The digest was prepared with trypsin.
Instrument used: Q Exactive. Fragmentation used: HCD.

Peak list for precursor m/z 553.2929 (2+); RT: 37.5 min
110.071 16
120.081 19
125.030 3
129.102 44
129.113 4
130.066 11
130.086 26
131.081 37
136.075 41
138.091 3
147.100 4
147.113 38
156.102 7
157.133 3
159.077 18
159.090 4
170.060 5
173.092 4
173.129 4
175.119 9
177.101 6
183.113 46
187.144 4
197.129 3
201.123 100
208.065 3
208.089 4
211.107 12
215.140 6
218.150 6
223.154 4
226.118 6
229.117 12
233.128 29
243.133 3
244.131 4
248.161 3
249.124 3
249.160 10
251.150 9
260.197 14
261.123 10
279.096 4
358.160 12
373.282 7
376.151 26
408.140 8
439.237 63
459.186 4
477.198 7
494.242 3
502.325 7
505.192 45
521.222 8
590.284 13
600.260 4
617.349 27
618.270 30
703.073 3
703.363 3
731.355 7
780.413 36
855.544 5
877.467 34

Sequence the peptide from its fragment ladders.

Precursor record: m/z 553.2929 | charge 2+ | neutral mass 1104.571 Da.

y ladder, starting at 19.018 for water plus a proton, read from the C-terminus:
y1 147.113: +128.095 = K
y2 260.197: +113.084 = L/I
y3 373.282: +113.085 = L/I
y4 502.325: +129.043 = E
y5 617.349: +115.024 = D
y6 780.413: +163.064 = Y
y7 877.467: +97.054 = P
Last y ion to MH+: 228.11 = a mass that would fit D + L/I, or E + V, or M + P

These singly charged ions give only part of the sequence: [228.11 Da]PYDELLK. L stands for leucine or isoleucine, which have the same mass.

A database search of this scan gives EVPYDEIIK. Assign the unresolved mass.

228.11: EV, 228.111 by calculation
Total: 1104.570 Da calculated, 1104.571 Da from the precursor.

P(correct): 99%
Peak assignments:
ion	m/z
y1-H2O	129.102
y1-NH3	130.086
Y immonium	136.075
y1	147.113
int VP	197.129
a2	201.123
b2-H2O	211.107
int EI-CO	215.140
b2	229.117
int PY-CO	233.128
int EI	243.133
y2	260.197
int PY	261.123
int YD	279.096
int DEI	358.160
y3	373.282
int PYD	376.151
int YDE	408.140
y7^2	439.237
y4	502.325
int PYDE	505.192
int YDEI	521.222
y5	617.349
y6	780.413
y7	877.467